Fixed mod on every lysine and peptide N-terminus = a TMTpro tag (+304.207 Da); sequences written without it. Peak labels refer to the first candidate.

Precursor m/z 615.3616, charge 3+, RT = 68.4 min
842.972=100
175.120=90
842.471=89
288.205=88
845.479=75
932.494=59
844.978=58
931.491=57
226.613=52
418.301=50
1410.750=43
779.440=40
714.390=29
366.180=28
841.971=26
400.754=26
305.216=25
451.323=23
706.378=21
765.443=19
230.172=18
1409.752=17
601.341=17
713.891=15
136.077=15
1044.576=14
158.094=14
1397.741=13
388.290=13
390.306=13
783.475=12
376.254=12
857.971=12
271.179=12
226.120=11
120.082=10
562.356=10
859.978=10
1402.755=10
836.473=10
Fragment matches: 175.12 y1, 288.21 y2, 932.49 y8+i, 931.49 y8, 418.30 b1, 400.75 b4²⁺, 305.22 tag ion, 706.38 y6, 1409.75 y12-NH3, 713.89 y12²⁺, 1044.58 y9, 158.09 y1-NH3, 390.31 a1, 783.48 b4-NH3, 271.18 y2-NH3
Proposed sequence: IPERIPQSTTELR, very strong
Modifications: only the fixed ones
Formula: C74[13C]7H139N21[15N]2O25
Calculated monoisotopic mass: 1843.0488 Da
Intensity explained: 41%
Backbone bonds with an ion: 6 of 12
Protein: Slit homolog 1 protein (Slit1, Q80TR4)
Protein positions: 534-546
Residues whose order the peaks leave open: P2-R4, P6-Q7, S8-E11

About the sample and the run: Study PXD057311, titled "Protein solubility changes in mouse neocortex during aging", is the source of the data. The sample was obtained from Mus musculus. Sample details: run type: fraction series; material: neocortex; fraction: basic pH fraction 64. The peptides result from digestion with trypsin. MS/MS on Orbitrap Exploris 480, fragmentation by HCD.